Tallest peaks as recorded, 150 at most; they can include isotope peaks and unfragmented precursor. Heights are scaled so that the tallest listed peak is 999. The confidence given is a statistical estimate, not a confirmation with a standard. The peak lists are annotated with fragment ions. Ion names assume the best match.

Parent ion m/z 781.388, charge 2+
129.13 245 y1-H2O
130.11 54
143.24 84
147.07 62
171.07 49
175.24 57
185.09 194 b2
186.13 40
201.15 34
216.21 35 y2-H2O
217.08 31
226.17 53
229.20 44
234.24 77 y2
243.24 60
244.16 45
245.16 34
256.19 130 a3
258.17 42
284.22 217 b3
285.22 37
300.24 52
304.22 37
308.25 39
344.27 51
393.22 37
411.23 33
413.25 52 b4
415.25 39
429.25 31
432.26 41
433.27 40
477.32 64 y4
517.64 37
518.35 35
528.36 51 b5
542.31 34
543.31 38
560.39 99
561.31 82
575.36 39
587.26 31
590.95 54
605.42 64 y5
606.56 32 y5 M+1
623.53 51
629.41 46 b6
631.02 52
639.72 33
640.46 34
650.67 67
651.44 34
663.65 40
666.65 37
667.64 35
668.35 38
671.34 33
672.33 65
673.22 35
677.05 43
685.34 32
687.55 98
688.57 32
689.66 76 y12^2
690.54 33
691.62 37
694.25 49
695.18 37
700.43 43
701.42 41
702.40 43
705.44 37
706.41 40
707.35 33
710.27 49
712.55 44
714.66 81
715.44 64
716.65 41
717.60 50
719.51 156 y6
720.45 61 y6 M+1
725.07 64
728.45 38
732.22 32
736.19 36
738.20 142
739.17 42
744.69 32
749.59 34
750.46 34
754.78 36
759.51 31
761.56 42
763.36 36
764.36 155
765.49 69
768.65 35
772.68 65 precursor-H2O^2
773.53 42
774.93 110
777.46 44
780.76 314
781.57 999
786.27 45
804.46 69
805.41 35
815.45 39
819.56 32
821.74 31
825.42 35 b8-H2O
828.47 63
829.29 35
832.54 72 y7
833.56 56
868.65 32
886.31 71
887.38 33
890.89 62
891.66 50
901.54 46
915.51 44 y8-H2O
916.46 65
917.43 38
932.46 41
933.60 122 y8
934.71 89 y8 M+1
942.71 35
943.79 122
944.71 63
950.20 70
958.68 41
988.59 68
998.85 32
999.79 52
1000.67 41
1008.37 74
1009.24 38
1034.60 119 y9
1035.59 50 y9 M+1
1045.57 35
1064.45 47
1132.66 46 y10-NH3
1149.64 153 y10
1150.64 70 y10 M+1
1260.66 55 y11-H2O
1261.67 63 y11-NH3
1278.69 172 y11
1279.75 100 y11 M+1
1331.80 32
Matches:
* (ac)-AAVEDTTINKNESK	99%
PTMs: acetylation on the N-terminus; Chemical formula: C64H108N18O27; Matched intensity: 28%; Backbone bonds with an ion: 10 of 13; Protein match: Uncharacterized protein (A0A913Y8E1); Precursor neutral mass: 1560.761 Da

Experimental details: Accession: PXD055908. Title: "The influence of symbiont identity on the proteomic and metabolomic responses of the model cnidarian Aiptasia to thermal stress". Organism(s): Exaiptasia diaphana. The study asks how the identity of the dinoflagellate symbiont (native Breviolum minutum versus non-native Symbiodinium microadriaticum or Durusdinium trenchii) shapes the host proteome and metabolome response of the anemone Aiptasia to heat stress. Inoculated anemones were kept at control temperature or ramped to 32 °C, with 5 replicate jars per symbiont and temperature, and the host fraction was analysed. Sample conditions: material: host tissue fraction (symbionts removed). The protease used was trypsin. The fragmentation method was HCD, and the measurements were made on Orbitrap Fusion Lumos. Expect fragment mass errors of up to 0.5 m/z.